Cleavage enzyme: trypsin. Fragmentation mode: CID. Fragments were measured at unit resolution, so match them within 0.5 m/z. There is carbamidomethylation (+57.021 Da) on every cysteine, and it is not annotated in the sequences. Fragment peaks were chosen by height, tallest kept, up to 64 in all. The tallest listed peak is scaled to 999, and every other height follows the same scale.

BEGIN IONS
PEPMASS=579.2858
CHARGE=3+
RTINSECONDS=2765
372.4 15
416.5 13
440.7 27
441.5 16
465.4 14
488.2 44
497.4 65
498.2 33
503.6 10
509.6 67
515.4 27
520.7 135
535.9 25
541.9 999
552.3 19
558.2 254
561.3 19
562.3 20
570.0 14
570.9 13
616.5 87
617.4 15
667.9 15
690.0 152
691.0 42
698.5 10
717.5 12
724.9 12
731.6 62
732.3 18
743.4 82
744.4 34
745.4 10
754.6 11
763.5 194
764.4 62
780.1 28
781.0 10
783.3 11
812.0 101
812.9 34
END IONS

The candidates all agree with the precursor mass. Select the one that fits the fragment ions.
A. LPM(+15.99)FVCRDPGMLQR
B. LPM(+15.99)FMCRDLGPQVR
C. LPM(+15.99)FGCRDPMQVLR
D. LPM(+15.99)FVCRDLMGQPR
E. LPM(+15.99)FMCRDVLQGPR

C: LPM(+15.99)FGCRDPMQVLR. How many b and y ions does each candidate match? 8 for A, 7 for B, 11 for C, 6 for D and 6 for E.

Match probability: 0.99
Peaks accounted for: 515.4 y4, 541.9 y13+++, 616.5 y10++, 690.0 y11++, 743.4 y6, 744.4 y6 iso1, 763.5 y12++, 812.0 y13++